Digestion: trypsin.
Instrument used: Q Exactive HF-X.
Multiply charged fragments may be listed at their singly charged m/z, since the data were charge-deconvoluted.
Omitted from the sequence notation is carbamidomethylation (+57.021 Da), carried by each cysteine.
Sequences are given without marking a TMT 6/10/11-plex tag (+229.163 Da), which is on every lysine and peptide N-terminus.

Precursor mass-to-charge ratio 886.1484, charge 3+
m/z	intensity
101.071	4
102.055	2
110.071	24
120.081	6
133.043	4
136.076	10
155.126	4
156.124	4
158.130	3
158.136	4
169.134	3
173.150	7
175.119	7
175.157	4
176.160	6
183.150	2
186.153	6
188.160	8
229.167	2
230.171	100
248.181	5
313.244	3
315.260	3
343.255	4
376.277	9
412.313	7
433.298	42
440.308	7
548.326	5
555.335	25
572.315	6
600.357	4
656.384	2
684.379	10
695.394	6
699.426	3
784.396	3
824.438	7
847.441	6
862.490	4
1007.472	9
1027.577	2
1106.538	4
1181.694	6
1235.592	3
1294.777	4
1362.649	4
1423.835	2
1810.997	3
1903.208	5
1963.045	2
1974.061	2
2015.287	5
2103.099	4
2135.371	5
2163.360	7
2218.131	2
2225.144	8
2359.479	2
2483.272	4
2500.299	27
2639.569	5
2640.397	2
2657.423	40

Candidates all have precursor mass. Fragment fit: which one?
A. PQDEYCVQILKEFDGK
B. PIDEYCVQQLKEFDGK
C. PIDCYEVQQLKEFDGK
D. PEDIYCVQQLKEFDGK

B = PIDEYCVQQLKEFDGK. The b and y ion matches total 8 for A, 14 for B, 12 for C and 12 for D.

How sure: 99%
Fragment annotation: [(376.28, "y1"), (433.30, "y2"), (548.33, "y3"), (695.39, "y4"), (824.44, "y5"), (1181.69, "y6"), (1294.78, "y7"), (440.31, "b2"), (555.34, "b3"), (684.38, "b4"), (847.44, "b5"), (1007.47, "b6"), (1106.54, "b7"), (1362.65, "b9"), (412.31, "a2"), (656.38, "a4"), (101.07, "imm Q"), (102.06, "imm E"), (120.08, "imm F"), (133.04, "imm C(cam)"), (136.08, "imm Y"), (230.17, "tag ion")]